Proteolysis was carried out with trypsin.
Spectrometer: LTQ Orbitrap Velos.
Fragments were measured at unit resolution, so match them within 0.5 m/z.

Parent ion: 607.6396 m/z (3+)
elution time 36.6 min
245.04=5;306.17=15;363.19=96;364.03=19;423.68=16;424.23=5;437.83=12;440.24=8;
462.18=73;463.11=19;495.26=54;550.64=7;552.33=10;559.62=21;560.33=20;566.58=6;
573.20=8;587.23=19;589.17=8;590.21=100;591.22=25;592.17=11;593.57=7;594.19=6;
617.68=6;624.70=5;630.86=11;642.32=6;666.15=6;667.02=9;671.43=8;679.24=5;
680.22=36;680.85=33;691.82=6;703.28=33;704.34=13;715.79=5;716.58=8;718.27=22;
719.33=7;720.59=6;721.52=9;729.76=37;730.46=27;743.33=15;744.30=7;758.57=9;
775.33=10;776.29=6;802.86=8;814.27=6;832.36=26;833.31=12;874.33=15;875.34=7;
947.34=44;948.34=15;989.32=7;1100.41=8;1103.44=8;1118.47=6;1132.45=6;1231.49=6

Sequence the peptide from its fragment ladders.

Precursor neutral mass is 1819.897 Da (m/z 607.6396, charge state 3+).

y series from the C-terminal end, starting value H2O + H+ (19.018):
y2 306.17: +287.15 = a gap that may be M + R, or T + W (this step gives no order)
y3 363.19: +57.02 = G
y4 462.18: +98.99 = V
y5 590.21: +128.03 = K/Q
y6 703.28: +113.07 = L/I
y7 832.36: +129.08 = E
y8 947.34: +114.98 = D
y? 1103.44: +156.10 = a gap that may be R, or G + V (this step gives no order)
Gap from the last y ion to MH+: 717.46 = a gap, not read here

b series, reading in from the N-terminus, initial value a proton (1.007):
b? 440.24: +439.23 = a gap, not read here
b? 587.23: +146.99 = F
b? 718.27: +131.04 = M
b? 775.33: +57.06 = G
b? 874.33: +99.00 = V
b? 989.32: +114.99 = D
b? 1118.47: +129.15 = E
b? 1231.49: +113.02 = L/I

These singly charged ions give only part of the sequence: [439.23 Da]FMGVDEL(K/Q)VG[287.15 Da]. L is written for L/I.

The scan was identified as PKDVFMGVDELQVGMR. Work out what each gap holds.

439.23 Da is PKDV, whose residues add up to 439.243.
287.15 Da is MR, whose residues add up to 287.142.
Calculated mass 1819.896 Da; observed 1819.897 Da.

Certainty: 0.99
Fragment assignments: 306.17 = y2, 363.19 = y3, 462.18 = y4, 590.21 = y5, 703.28 = y6, 832.36 = y7, 947.34 = y8, 1103.44 = y10, 552.33 = y10^2, 617.68 = y11^2, 440.24 = b4, 587.23 = b5, 718.27 = b6, 775.33 = b7, 874.33 = b8, 437.83 = b8^2, 989.32 = b9, 495.26 = b9^2, 1118.47 = b10, 559.62 = b10^2, 1231.49 = b11, 680.22 = b12^2, 729.76 = b13^2, 758.57 = b14^2, 573.20 = y5-NH3, 814.27 = y7-H2O, 1100.41 = b10-H2O, 550.64 = b10-H2O^2, 671.43 = b12-H2O^2, 364.03 = y3 13C, 463.11 = y4 13C, 591.22 = y5 13C, 704.34 = y6 13C, 719.33 = b6 13C, 776.29 = b7 13C, 833.31 = y7 13C, 875.34 = b8 13C, 948.34 = y8 13C